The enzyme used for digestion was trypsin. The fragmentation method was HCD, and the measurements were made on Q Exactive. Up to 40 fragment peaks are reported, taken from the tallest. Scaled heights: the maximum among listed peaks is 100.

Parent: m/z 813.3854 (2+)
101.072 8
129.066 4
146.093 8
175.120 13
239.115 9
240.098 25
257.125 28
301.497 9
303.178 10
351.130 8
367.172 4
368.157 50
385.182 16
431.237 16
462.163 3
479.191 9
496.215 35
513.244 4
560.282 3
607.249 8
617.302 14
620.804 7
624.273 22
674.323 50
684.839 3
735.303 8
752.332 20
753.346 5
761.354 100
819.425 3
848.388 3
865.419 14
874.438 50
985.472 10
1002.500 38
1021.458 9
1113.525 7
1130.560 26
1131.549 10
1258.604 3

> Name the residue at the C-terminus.
R (arginine).

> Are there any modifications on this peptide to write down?
Yes. Modification list: cyclisation to pyroglutamate on the N-terminus.

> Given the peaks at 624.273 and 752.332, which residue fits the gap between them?
Between the peaks lies a gap of 128.059, matching glutamine (Q), for which the residue mass is 128.059.

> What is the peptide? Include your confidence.
[-17.0265]-QQQQQQLSGGEQQR
Probability correct: 0.99
Close rivals: none

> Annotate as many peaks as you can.
175.12 is y1 +R; 303.18 is y2 +Q; 431.24 is y3 +Q; 560.28 is y4 +E; 617.30 is y5 +G; 674.32 is y6 +G; 761.35 is y7 +S; 874.44 is y8 +L; 1002.50 is y9 +Q; 1130.56 is y10 +Q; 1258.60 is y11 +Q; 240.10 is b2 +[-17.0265]-QQ; 368.16 is b3 +Q; 496.22 is b4 +Q; 624.27 is b5 +Q; 752.33 is b6 +Q; 865.42 is b7 +L; 985.47 is y9-NH3; 1113.53 is y10-NH3; 620.80 is y11-H2O++; 684.84 is y12-H2O++; 351.13 is b3-NH3; 479.19 is b4-NH3; 607.25 is b5-NH3; 735.30 is b6-NH3; 848.39 is b7-NH3; 257.13 is internal QQ; 385.18 is internal QQQ; 513.24 is internal QQQQ; 101.07 is imm. Q

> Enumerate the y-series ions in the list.
y1, y2, y3, y4, y5, y6, y7, y8, y9, y10 and y11.

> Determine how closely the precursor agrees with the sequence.
Error in ppm: +0.5 (calculated m/z 813.3850).